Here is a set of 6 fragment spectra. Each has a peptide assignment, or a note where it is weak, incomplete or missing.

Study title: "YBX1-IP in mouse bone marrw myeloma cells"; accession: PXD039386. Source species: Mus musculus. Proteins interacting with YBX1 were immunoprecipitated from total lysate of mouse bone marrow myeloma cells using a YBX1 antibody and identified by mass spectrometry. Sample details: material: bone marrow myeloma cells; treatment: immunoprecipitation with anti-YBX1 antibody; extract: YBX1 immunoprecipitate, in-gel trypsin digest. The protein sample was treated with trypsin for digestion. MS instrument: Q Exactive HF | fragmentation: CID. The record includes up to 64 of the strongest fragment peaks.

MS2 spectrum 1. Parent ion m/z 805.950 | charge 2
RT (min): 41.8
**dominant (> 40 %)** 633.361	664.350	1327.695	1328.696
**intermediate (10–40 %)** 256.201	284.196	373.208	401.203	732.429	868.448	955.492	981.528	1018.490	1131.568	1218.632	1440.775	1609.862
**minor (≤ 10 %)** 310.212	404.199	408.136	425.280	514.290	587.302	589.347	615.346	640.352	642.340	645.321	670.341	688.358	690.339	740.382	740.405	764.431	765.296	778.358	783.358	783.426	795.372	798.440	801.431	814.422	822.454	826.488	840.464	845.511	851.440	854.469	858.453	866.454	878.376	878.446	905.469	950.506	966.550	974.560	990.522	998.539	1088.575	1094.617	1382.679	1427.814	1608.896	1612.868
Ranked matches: {"(+57.02)-ILPVLC(+57.02)GLTVDPEK": "high"}
Measured neutral mass: 1609.885 Da
Peaks accounted for: 373.208 (y3); 587.302 (y5); 688.358 (y6); 801.431 (y7); 858.453 (y8); 1018.490 (y9); 1131.568 (y10); 1327.695 (y12); 664.350 (y12(2+)); 1440.775 (y13); 284.196 (b2); 670.341 (y6-H2O); 783.426 (y7-H2O); 256.201 (a2); 310.212 (internal LPV); 640.352 (internal PVLC(+57.02)GL)

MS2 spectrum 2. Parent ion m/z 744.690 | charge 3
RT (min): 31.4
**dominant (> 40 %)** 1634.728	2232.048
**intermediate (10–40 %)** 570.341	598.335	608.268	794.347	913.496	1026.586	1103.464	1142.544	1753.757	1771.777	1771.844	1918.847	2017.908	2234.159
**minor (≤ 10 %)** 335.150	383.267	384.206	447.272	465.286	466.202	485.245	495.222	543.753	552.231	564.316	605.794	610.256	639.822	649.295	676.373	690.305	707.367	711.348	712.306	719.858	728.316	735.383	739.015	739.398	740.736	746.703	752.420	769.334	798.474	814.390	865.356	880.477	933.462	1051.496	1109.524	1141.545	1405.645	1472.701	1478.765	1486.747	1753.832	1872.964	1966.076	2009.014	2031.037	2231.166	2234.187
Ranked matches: {"LTVFHPSAYLN(+0.98)GHWLC(+57.02)C(+57.02)R": "high"}
Measured neutral mass: 2231.048 Da
Peaks accounted for: 335.150 (y2); 608.268 (y4); 794.347 (y5); 466.202 (y6(2+)); 1103.464 (y8); 552.231 (y8(2+)); 690.305 (y10(2+)); 769.334 (y12(2+)); 1634.728 (y13); 1771.777 (y14); 1918.847 (y15); 2017.908 (y16); 598.335 (b5); 719.858 (b13(2+)); 1753.757 (y14-H2O); 711.348 (b13-NH3(2+)); 570.341 (a5); 739.015 (parent-NH3(3+)); 2232.048 (parent); 384.206 (internal VFH)

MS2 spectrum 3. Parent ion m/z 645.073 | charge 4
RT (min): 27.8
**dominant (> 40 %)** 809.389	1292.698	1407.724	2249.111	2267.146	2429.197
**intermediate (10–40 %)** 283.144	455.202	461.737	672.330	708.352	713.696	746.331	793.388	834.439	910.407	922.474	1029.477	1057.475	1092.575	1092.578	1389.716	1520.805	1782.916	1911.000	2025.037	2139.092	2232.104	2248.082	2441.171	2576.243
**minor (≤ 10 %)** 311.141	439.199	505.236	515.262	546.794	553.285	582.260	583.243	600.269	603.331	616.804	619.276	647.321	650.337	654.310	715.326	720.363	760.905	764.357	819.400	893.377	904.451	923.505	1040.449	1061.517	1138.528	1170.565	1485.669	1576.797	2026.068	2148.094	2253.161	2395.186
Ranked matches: {"FYQNNKDVIDSLGLLHEQNMAK": "very low"}
Measured neutral mass: 2576.263 Da
Peaks accounted for: 834.439 (y15(2+)); 1782.916 (y16); 1911.000 (y17); 2025.037 (y18); 2139.092 (y19); 713.696 (y19(3+)); 2267.146 (y20); 311.141 (b2); 439.199 (b3); 910.407 (b7); 505.236 (b8(2+)); 1061.517 (y19-NH3(2+)); 2249.111 (y20-H2O); 893.377 (b7-NH3); 654.310 (b11-NH3(2+)); 283.144 (a2)

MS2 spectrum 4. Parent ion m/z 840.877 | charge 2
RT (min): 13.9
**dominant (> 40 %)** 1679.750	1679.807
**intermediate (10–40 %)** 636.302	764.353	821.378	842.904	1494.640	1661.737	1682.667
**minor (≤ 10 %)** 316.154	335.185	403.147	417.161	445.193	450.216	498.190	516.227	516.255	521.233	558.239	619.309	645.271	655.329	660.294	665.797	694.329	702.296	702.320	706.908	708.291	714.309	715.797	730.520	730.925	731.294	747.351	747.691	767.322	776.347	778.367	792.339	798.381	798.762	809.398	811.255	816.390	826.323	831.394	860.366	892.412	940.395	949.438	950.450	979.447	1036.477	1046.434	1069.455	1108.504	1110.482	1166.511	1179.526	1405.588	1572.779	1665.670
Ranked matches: {"VSEEAE(+57.02)SQQWDTSK": "very low", "VSEE(+57.02)AESQQWDTSK": "very low"}
Measured neutral mass: 1679.739 Da
Peaks accounted for, taking the likeliest candidate: 450.216 (y4); 636.302 (y5); 764.353 (y6); 892.412 (y7); 979.447 (y8); 1494.640 (y12); 316.154 (b3); 445.193 (b4); 516.227 (b5); 702.296 (b6)

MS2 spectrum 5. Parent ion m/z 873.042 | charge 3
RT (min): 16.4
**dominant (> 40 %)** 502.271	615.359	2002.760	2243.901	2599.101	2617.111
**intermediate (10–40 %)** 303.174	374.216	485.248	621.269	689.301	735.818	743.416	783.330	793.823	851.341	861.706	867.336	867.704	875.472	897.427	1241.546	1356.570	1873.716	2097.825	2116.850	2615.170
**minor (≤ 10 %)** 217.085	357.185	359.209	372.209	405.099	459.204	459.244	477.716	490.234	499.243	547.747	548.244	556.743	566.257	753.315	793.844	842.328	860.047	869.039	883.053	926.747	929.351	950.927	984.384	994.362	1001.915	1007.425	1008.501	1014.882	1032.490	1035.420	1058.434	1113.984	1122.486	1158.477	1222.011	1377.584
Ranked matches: no confident match
Measured neutral mass: 2616.104 Da

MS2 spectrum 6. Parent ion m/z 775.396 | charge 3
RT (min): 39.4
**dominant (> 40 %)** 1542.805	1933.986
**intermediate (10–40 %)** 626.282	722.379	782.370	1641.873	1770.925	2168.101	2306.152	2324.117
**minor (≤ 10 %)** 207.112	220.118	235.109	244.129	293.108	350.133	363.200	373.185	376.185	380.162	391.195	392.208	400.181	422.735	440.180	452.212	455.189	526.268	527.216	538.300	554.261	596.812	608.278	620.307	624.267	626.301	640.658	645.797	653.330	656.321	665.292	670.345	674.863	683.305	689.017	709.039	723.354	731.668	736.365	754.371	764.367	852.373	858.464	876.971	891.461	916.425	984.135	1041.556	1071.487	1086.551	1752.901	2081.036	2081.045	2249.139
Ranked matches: {"GVSFYEVPPH(+57.02)LFAVADTVYR": "moderate"}
Measured neutral mass: 2323.166 Da
Peaks accounted for: 538.300 (y4); 653.330 (y5); 1041.556 (y9); 674.863 (y11(2+)); 1542.805 (y13); 1641.873 (y14); 1770.925 (y15); 1933.986 (y16); 2081.045 (y17); 2168.101 (y18); 244.129 (b3); 391.195 (b4); 554.261 (b5); 683.305 (b6); 782.370 (b7); 1752.901 (y15-H2O); 876.971 (y15-H2O(2+)); 2249.139 (y19-H2O); 373.185 (b4-H2O); 665.292 (b6-H2O); 764.367 (b7-H2O); 526.268 (a5); 207.112 (internal SF-CO); 235.109 (internal SF); 440.180 (internal FYE); 527.216 (internal SFYE)